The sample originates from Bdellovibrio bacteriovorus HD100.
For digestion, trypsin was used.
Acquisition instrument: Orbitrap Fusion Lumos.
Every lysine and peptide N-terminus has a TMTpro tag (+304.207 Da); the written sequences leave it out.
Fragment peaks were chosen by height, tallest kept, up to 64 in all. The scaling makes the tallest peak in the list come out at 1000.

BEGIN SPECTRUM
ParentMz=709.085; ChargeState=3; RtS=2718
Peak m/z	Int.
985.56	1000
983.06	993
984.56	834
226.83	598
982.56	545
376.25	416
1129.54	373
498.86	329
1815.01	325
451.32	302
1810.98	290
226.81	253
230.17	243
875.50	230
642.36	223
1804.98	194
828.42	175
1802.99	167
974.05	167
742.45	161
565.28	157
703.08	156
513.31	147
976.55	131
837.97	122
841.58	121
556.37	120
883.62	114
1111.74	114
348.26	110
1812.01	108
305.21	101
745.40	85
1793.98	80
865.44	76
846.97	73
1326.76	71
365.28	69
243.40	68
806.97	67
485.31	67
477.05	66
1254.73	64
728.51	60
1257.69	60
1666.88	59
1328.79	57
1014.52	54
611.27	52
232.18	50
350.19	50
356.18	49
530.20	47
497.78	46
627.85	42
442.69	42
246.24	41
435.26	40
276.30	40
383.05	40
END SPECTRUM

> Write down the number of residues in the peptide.
Residues: 11.

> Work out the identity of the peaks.
- intact tag, 305.21
- a1, 348.26
- b4²⁺, 350.19
- b1, 376.25
- y1, 451.32
- a2, 485.31
- y3²⁺, 498.86
- b2, 513.31
- y4²⁺, 556.37
- b8²⁺, 565.28
- b3, 642.36
- prec-H2O³⁺, 703.08
- y8²⁺, 742.45
- y9²⁺, 806.97
- b5, 828.42
- b10²⁺, 837.97
- y10²⁺, 875.50
- y2, 883.62
- b7, 1014.52
- y4, 1111.74
- b8, 1129.54

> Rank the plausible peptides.
AHEGESVDIKK, probability 99%

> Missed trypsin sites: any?
1: after K10.

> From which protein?
Uncharacterized protein (Bd2227, Q6MKZ9), residues 63 to 73.